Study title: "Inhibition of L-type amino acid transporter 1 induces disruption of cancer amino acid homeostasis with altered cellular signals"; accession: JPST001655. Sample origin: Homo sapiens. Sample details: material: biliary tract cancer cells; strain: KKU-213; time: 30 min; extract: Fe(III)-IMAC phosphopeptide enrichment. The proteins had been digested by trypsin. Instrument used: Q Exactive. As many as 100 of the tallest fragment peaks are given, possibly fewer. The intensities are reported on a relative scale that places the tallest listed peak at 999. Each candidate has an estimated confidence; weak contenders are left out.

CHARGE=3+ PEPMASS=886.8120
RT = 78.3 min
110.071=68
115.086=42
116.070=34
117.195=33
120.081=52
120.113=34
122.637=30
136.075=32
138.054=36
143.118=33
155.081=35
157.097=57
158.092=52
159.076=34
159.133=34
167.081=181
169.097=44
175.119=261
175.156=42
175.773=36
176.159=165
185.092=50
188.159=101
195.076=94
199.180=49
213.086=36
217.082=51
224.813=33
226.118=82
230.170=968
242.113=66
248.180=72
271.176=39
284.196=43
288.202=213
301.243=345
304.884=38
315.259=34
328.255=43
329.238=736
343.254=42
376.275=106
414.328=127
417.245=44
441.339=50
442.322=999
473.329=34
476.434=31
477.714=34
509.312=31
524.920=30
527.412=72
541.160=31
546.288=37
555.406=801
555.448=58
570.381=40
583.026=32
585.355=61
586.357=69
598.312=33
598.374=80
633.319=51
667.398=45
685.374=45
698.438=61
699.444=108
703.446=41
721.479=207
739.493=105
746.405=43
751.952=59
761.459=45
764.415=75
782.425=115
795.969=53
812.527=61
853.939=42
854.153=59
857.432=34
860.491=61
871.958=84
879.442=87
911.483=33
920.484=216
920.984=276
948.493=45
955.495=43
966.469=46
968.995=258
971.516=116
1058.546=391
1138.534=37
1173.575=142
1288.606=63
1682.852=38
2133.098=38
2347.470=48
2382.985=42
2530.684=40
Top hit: (+229.16)-VIIPS(+79.97)PPK(+229.16)DDSPQLSEELR
Confidence in the match: very strong
Explained intensity: 67% | Cleavages seen: 15 of 18 | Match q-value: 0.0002 | Taxon: Homo sapiens | Observed mass: 2657.414 Da
Assignments: 442.322 b2, 230.170 tag ion, 555.406 b3, 329.238 b1, 1058.546 y9, 301.243 a1, 920.984 y14++ isotope, 175.119 y1, 920.484 y14++, 288.202 y2, 721.479 b5-H3PO4, 167.081 int. SP-H2O, 1173.575 y10, 414.328 a2, 971.516 y8, 782.425 int. PPK(+229.16)DD, 871.958 y13++, 226.118 int. PQ, 527.412 a3, 1288.606 y11, 854.153 prec-H3PO4+++, 751.952 b10-H3PO4++, 157.097 int. SP-CO, 158.092 y1-NH3, 217.082 int. SE, 633.319 y5, 185.092 int. SP, 667.398 int. PPK(+229.16)D, 948.493 b13-NH3++, 685.374 int. PK(+229.16)DD, 417.245 y3, 746.405 y6, 271.176 y2-NH3, 546.288 y4, 857.432 y7-NH3, 911.483 y14-H2O++